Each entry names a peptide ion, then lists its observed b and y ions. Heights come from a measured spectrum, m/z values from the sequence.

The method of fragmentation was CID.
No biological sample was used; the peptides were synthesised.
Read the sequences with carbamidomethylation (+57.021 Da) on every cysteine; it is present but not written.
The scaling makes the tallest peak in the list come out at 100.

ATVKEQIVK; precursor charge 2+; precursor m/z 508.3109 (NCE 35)
```text
[147.11, 12] "y1";
[173.09, 15] "b2";
[200.63, 3] "b4²⁺";
[244.17, 6] "y4²⁺";
[246.18, 36] "y2";
[265.15, 3] "b5²⁺";
[329.18, 6] "b6²⁺";
[359.27, 12] "y3";
[372.73, 36] "y6²⁺";
[385.72, 12] "b7²⁺";
[400.26, 9] "b4";
[422.27, 100] "y7²⁺";
[435.26, 15] "b8²⁺";
[472.79, 39] "y8²⁺";
[487.32, 67] "y4";
[529.30, 15] "b5";
[616.37, 94] "y5";
[657.36, 24] "b6";
[744.46, 85] "y6";
[770.44, 82] "b7";
[843.53, 30] "y7";
[869.51, 85] "b8"
```

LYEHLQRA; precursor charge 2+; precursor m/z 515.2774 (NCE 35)
```text
[244.15, 2] "y4²⁺";
[246.16, 12] "y2";
[277.15, 26] "b2";
[312.68, 30] "y5²⁺";
[328.67, 2] "b5²⁺";
[374.21, 44] "y3";
[377.20, 34] "y6²⁺";
[392.70, 1] "b6²⁺";
[406.20, 16] "b3";
[458.74, 48] "y7²⁺";
[470.75, 100] "b7²⁺";
[487.30, 55] "y4";
[543.26, 15] "b4";
[624.36, 60] "y5";
[656.34, 25] "b5";
[753.40, 70] "y6";
[784.40, 8] "b6";
[916.46, 4] "y7";
[940.50, 2] "b7"
```

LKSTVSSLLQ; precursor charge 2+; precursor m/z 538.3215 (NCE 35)
```text
[242.19, 10] "b2";
[260.16, 28] "y2";
[329.22, 2] "b3";
[373.24, 11] "y3";
[408.74, 1] "b8²⁺";
[430.27, 5] "b4";
[460.28, 15] "y4";
[465.29, 2] "b9²⁺";
[529.33, 63] "b5";
[547.31, 25] "y5";
[616.37, 18] "b6";
[646.38, 8] "y6";
[703.40, 9] "b7";
[747.42, 2] "y7";
[816.48, 31] "b8";
[834.46, 16] "y8";
[929.57, 100] "b9";
[962.55, 2] "y9"
```

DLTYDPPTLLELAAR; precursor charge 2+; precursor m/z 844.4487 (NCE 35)
```text
[317.19, 1] "y3";
[330.17, 9] "b3";
[430.28, 4] "y4";
[493.23, 3] "b4";
[540.82, 19] "y10²⁺";
[559.32, 4] "y5";
[598.34, 3] "y11²⁺";
[608.26, 26] "b5";
[672.40, 5] "y6";
[679.87, 4] "y12²⁺";
[730.39, 13] "y13²⁺";
[785.49, 1] "y7";
[786.94, 1] "y14²⁺";
[983.59, 6] "y9";
[1016.49, 3] "b9";
[1080.64, 100] "y10";
[1129.58, 3] "b10";
[1195.67, 32] "y11";
[1258.62, 1] "b11";
[1358.73, 6] "y12";
[1371.70, 2] "b12";
[1442.74, 1] "b13"
```

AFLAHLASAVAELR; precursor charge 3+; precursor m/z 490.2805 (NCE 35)
```text
[175.12, 6] "y1";
[219.11, 13] "b2";
[244.65, 7] "y4²⁺";
[270.65, 1] "b5²⁺";
[288.20, 100] "y2";
[294.18, 31] "y5²⁺";
[329.70, 7] "y6²⁺";
[332.20, 4] "b3";
[362.71, 7] "b7²⁺";
[373.21, 5] "y7²⁺";
[406.23, 11] "b8²⁺";
[408.73, 1] "y8²⁺";
[417.25, 30] "y3";
[441.75, 88] "b9²⁺";
[488.28, 4] "y4";
[526.80, 17] "b11²⁺";
[533.80, 2] "y10²⁺";
[540.29, 2] "b5";
[569.32, 16] "y11²⁺";
[587.35, 66] "y5";
[591.32, 5] "b12²⁺";
[625.86, 79] "y12²⁺";
[647.86, 2] "b13²⁺";
[653.38, 2] "b6";
[658.39, 6] "y6";
[699.40, 2] "y13²⁺";
[724.41, 7] "b7";
[745.42, 6] "y7";
[811.45, 10] "b8";
[816.46, 1] "y8";
[882.48, 40] "b9";
[981.55, 4] "b10"
```

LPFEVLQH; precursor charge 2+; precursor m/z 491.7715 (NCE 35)
```text
[156.08, 6] "y1";
[211.14, 6] "b2";
[248.65, 3] "y4²⁺";
[284.14, 1] "y2";
[358.21, 3] "b3";
[386.70, 8] "y6²⁺";
[397.22, 7] "y3";
[435.23, 100] "y7²⁺";
[496.29, 5] "y4";
[586.32, 4] "b5";
[625.33, 9] "y5";
[699.41, 2] "b6";
[772.40, 24] "y6";
[827.47, 9] "b7";
[869.45, 6] "y7"
```

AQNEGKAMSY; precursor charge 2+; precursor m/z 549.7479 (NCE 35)
```text
[182.08, 22] "y1";
[200.10, 26] "b2";
[269.11, 59] "y2";
[314.15, 6] "b3";
[400.15, 8] "y3";
[415.69, 4] "b8²⁺";
[443.19, 22] "b4";
[450.20, 21] "y8²⁺";
[459.21, 26] "b9²⁺";
[471.19, 6] "y4";
[500.21, 4] "b5";
[514.23, 7] "y9²⁺";
[599.29, 4] "y5";
[628.30, 10] "b6";
[656.31, 53] "y6";
[699.34, 11] "b7";
[785.35, 16] "y7";
[830.38, 80] "b8";
[899.39, 100] "y8";
[917.41, 39] "b9"
```

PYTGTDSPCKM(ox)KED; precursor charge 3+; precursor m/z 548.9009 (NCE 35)
```text
[261.12, 9] "b2";
[362.17, 3] "b3";
[462.20, 6] "y7²⁺";
[505.72, 74] "y8²⁺";
[520.24, 2] "b5";
[538.22, 4] "y4";
[563.23, 1] "y9²⁺";
[613.76, 2] "y10²⁺";
[627.76, 3] "b11²⁺";
[635.27, 20] "b6";
[642.27, 16] "y11²⁺";
[666.31, 1] "y5";
[691.81, 6] "b12²⁺";
[692.79, 100] "y12²⁺";
[722.30, 1] "b7";
[756.33, 1] "b13²⁺";
[774.32, 28] "y13²⁺";
[923.40, 1] "y7"
```

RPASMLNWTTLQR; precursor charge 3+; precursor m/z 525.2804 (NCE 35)
```text
[175.12, 4] "y1";
[259.16, 2] "y4²⁺";
[303.18, 12] "y2";
[309.68, 8] "y5²⁺";
[328.68, 8] "b6²⁺";
[385.70, 27] "b7²⁺";
[402.72, 18] "y6²⁺";
[416.26, 20] "y3";
[459.74, 18] "y7²⁺";
[478.74, 100] "b8²⁺";
[516.29, 4] "y8²⁺";
[517.31, 51] "y4";
[543.27, 14] "b5";
[579.79, 20] "b10²⁺";
[618.36, 59] "y5";
[636.33, 14] "b11²⁺";
[656.35, 16] "b6";
[700.36, 14] "b12²⁺";
[770.40, 22] "b7";
[804.44, 16] "y6";
[918.48, 4] "y7";
[956.48, 6] "b8"
```

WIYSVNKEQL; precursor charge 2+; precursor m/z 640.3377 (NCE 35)
```text
[260.16, 7] "y2";
[300.17, 16] "b2";
[365.71, 1] "y6²⁺";
[446.24, 4] "b7²⁺";
[463.23, 10] "b3";
[490.76, 10] "y8²⁺";
[510.76, 5] "b8²⁺";
[517.30, 8] "y4";
[547.30, 9] "y9²⁺";
[550.27, 2] "b4";
[574.79, 64] "b9²⁺";
[631.34, 100] "y5";
[649.33, 5] "b5";
[730.41, 3] "y6";
[763.38, 6] "b6";
[817.44, 17] "y7";
[891.47, 4] "b7";
[980.50, 48] "y8";
[1020.51, 17] "b8";
[1093.59, 1] "y9";
[1148.57, 4] "b9"
```

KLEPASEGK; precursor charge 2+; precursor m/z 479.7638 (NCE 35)
```text
[147.11, 2] "y1";
[204.13, 27] "y2";
[242.19, 12] "b2";
[294.65, 14] "y6²⁺";
[333.18, 2] "y3";
[371.23, 28] "b3";
[406.71, 3] "b8²⁺";
[415.72, 3] "y8²⁺";
[420.21, 6] "y4";
[468.28, 4] "b4";
[491.25, 2] "y5";
[539.32, 4] "b5";
[588.30, 100] "y6";
[626.35, 6] "b6";
[717.34, 66] "y7";
[755.39, 45] "b7";
[812.41, 11] "b8";
[830.43, 95] "y8"
```